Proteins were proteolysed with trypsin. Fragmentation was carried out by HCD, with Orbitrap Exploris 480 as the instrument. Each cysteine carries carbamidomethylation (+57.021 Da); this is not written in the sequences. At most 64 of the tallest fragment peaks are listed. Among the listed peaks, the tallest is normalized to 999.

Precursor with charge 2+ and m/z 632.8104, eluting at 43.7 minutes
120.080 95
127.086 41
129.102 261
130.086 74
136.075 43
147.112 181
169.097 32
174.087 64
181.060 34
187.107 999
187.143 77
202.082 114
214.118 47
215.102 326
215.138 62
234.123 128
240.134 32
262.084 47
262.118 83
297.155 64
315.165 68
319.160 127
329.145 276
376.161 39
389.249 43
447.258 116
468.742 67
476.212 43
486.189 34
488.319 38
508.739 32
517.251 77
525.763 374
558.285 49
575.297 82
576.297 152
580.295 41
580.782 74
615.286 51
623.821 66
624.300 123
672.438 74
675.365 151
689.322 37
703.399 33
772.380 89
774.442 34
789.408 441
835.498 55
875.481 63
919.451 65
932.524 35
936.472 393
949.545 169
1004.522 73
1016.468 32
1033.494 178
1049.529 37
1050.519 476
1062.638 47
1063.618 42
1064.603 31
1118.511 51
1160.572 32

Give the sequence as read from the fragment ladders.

The precursor, m/z 632.8104 with charge state 2+, has neutral mass 1263.606 Da.

Beginning at water plus a proton (19.018), read the y ions from the C-terminus:
y1 147.112: +128.094 = K
y3 319.160: +172.048 = a gap that could be D + G
y4 447.258: +128.098 = K
y5 576.297: +129.039 = E
y6 675.365: +99.068 = V
y7 789.408: +114.043 = N
y8 936.472: +147.064 = F
y9 1050.519: +114.047 = N
Last y ion to whole peptide (MH+): 214.09 = a gap that could be D + V

b series from the N-terminal end, starting value H+ (1.007):
b2 215.102: +214.095 = a gap that could be D + V
b3 329.145: +114.043 = N
b4 476.212: +147.067 = F
b6 689.322: +213.110 = a gap that could be G + R, or N + V
b ion 1118.511: +429.189 = a gap (residues unknown)
Gap between the last b ion and the whole peptide (MH+, less water): 128.09 = K

Result: [214.095]NFNVEK[172.048]K, incomplete where a mass is shown.

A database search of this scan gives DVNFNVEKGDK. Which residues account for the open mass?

DV weighs 214.095, for the gap of 214.095.
GD weighs 172.048, for the gap of 172.048.
Whole peptide: calculated 1263.610 Da, measured 1263.606.

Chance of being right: 99%
Peaks accounted for: {"120.080": "imm. F", "129.102": "y1-H2O", "130.086": "y1-NH3", "147.112": "y1", "187.107": "a2", "214.118": "internal-VN", "215.102": "b2", "234.123": "internal-NF-CO", "262.118": "internal-NF", "297.155": "internal-EKG-H2O", "315.165": "internal-EKG", "319.160": "y3", "329.145": "b3", "376.161": "internal-NFN", "447.258": "y4", "468.742": "y8++", "476.212": "b4", "517.251": "y9-NH3++", "525.763": "y9++", "558.285": "y5-H2O", "575.297": "y10++", "576.297": "y5", "624.300": "parent-NH3++", "675.365": "y6", "689.322": "b6", "772.380": "y7-NH3", "789.408": "y7", "919.451": "y8-NH3", "936.472": "y8", "1033.494": "y9-NH3", "1050.519": "y9", "1118.511": "b10"}